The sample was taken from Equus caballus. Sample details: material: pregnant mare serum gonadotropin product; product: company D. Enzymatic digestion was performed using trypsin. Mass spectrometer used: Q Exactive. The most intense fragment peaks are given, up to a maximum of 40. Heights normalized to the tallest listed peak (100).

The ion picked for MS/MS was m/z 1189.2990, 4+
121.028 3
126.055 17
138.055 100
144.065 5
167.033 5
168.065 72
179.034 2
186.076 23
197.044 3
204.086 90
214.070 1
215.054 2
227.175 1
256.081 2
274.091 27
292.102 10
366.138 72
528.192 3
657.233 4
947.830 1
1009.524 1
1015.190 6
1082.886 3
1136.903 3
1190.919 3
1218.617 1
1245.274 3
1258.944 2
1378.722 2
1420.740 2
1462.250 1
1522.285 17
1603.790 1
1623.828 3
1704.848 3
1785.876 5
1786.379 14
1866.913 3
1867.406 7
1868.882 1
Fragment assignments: none made
Call: unidentified